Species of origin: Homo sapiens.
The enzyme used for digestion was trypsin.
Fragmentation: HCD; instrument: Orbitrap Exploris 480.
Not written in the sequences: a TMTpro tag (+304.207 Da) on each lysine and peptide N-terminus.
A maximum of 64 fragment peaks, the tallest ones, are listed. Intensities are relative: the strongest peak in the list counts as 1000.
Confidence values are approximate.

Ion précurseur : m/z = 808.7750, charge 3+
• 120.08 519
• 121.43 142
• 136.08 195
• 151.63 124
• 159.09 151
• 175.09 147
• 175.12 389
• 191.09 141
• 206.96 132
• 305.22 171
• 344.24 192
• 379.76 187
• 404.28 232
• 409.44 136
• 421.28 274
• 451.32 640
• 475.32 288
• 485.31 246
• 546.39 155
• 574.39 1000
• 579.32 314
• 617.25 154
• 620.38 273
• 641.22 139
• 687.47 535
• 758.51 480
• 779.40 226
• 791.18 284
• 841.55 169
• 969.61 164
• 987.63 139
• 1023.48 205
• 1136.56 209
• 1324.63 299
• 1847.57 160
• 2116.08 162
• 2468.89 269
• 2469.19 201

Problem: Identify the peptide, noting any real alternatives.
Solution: VAVLATQLGMLEDAEQLYR
Posterior probability: 0.99
Also possible: -

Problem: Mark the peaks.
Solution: {"175.12": "y1 +R", "579.32": "y4 +QLY", "779.40": "y6 +AE", "1023.48": "y8 +ED", "1136.56": "y9 +L", "1324.63": "y11 +GM", "404.28": "b1 +V", "475.32": "b2 +A", "574.39": "b3 +V", "687.47": "b4 +L", "758.51": "b5 +A", "841.55": "b6-H2O", "969.61": "b7-H2O", "546.39": "a3", "136.08": "Imm-Y", "305.22": "whole tag"}

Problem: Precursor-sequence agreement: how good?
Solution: The theoretical value, m/z 808.7758, yields a relative error of -1.0 ppm.